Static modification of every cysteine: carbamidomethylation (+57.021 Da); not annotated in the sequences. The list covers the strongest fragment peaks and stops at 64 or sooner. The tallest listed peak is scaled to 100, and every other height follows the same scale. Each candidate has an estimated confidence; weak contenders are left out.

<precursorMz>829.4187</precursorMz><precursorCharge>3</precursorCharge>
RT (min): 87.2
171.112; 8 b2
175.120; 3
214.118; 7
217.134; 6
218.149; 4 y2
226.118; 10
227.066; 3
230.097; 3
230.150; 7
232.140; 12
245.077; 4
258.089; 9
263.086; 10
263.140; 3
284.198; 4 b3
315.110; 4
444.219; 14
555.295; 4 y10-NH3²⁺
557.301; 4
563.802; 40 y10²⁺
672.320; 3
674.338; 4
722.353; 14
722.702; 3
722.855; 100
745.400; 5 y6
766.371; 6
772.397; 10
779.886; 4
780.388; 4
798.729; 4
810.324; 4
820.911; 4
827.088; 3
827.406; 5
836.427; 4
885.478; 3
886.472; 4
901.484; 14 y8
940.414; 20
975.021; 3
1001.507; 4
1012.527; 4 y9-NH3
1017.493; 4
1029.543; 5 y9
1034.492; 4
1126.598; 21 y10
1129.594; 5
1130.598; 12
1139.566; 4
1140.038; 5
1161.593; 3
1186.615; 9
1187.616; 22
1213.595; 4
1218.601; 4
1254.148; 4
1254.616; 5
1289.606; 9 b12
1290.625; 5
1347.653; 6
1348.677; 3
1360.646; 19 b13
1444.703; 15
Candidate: VAIYSPHTAYDAAPQGVNNWLAK, 90%
Molecular formula: C114H168N30O33
Error: -1.9 ppm
Intensity explained: 24%
Cleavages seen: 8 of 22
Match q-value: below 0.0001
Protein: NIF3-like protein 1 (Nif3l1, G3HUK8)
Protein's organism: Cricetulus griseus
Precursor neutral mass: 2485.234 Da
Apparently also in the isolation window: VNPCGPFLSQLPDGR (2+, m/z 828.91): 175.120 y1 | 214.118 b2 | 232.140 y2 | 444.219 y4 | 557.301 y5 | 772.397 y7 | 885.478 y8 | 1129.594 y10 | 1186.615 y11 | 1213.595 b11

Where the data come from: Origin (species): Cricetulus griseus. Proteins were cut into peptides with trypsin. Fragmentation by HCD; spectra measured on Orbitrap Eclipse.